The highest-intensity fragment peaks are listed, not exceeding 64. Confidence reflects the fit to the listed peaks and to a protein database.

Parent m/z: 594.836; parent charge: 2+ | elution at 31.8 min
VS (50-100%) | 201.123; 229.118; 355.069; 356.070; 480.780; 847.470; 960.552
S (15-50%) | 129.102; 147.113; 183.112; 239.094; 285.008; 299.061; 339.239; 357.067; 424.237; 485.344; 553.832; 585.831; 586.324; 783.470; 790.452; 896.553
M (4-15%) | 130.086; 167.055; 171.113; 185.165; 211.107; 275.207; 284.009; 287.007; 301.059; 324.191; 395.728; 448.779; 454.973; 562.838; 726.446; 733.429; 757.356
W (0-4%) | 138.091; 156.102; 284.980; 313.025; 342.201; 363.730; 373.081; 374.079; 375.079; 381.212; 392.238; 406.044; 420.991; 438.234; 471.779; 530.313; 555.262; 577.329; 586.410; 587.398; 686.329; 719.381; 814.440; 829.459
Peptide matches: {"EVLGGM(+15.99)TPLKK": "near certain"}
Mods: oxidation on M6
Molecular formula: C52H93N13O16S
Explained intensity: 67%
Precursor neutral mass: 1187.657 Da
Annotation: 129.102 is y1-H2O+, 130.086 is y1-NH3+, 147.113 is y1+, 171.113 is internal LG, 201.123 is a2+, 211.107 is b2-H2O+, 229.118 is b2+, 275.207 is y2+, 324.191 is b3-H2O+, 339.239 is internal PLK, 342.201 is b3+, 363.730 is y7-CH4SO++, 381.212 is b4-H2O+, 392.238 is y8-CH4SO++, 395.728 is y7++, 424.237 is y8++, 438.234 is b5-H2O+, 448.779 is y9-CH4SO++, 471.779 is y9-H2O++, 480.780 is y9++, 485.344 is y4+, 530.313 is y10++, 562.838 is prec-CH4SO++, 585.831 is prec-H2O++, 586.324 is prec-NH3++, 726.446 is y7-CH4SO+, 733.429 is y6+, 783.470 is y8-CH4SO+, 790.452 is y7+, 829.459 is y8-H2O+, 847.470 is y8+, 896.553 is y9-CH4SO+, 960.552 is y9+

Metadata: Organism(s): Homo sapiens. Fragmentation method: HCD.